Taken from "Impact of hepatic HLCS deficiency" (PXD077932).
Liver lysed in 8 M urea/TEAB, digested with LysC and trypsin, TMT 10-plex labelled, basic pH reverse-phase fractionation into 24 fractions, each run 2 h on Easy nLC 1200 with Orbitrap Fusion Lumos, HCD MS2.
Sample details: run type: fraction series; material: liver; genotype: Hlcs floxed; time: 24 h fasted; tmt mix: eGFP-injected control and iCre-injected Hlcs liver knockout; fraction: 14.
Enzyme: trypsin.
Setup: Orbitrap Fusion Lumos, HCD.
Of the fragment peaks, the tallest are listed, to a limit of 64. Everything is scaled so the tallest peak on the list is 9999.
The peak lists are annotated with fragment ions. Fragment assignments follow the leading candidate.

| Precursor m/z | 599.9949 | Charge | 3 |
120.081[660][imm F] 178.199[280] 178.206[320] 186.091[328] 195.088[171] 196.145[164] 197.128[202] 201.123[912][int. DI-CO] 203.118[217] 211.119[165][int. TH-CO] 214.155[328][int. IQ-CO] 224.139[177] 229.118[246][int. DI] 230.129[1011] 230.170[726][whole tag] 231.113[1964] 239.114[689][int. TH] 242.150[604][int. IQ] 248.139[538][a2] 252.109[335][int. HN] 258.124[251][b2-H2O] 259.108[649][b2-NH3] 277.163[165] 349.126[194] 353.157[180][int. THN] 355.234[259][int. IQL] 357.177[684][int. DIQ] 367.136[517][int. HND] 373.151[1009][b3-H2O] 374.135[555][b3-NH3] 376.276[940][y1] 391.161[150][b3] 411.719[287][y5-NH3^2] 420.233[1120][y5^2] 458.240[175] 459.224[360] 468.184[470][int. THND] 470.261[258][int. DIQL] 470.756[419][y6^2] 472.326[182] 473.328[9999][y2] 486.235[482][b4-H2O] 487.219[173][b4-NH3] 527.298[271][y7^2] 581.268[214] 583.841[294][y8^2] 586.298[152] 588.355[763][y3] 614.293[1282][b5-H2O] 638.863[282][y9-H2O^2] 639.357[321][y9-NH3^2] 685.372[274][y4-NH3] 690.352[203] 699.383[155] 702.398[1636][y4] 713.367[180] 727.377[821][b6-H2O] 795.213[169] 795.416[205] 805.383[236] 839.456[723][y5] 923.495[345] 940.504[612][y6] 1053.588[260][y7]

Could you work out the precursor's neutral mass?
A neutral mass of 1796.963 Da follows from (m/z − 1.00728) × 3.

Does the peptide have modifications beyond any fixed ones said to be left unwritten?
Yes. Modification entry: a TMT 6/10/11-plex tag on K13.

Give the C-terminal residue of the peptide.
K, lysine.

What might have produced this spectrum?
QFDIQLLTHNDPK(+229.16)
How sure: 0.99